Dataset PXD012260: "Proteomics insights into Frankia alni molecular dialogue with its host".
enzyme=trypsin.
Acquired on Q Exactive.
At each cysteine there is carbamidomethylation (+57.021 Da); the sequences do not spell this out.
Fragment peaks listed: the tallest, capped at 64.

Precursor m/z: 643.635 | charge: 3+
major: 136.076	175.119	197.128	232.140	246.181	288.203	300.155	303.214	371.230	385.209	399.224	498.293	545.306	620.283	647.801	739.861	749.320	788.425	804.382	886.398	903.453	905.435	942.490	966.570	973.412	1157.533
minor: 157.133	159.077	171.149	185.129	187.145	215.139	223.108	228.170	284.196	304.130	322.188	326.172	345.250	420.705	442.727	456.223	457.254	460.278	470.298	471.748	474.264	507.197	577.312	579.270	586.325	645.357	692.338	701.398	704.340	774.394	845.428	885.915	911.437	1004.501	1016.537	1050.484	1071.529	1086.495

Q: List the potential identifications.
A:
- ASYEALHALSHELCDGR, 99%

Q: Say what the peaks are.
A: 136.08 [imm Y] | 159.08 [b2] | 175.12 [y1] | 232.14 [y2] | 304.13 [b3-H2O] | 322.19 [ALH internal] | 507.20 [y4] | 579.27 [y10++] | 620.28 [y5] | 647.80 [y11++] | 704.34 [y12++] | 739.86 [y13++] | 749.32 [y6] | 804.38 [y14++] | 885.92 [y15++] | 973.41 [y8] | 1086.50 [y9] | 1157.53 [y10]

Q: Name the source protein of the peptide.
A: Acetoin utilization protein AcuC (acuC, Q0RDY9), residues 293 to 309.

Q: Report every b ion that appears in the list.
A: b2.

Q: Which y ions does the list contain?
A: y1, y2, y4, y5, y6, y8, y9, y10, y11, y12, y13, y14 and y15.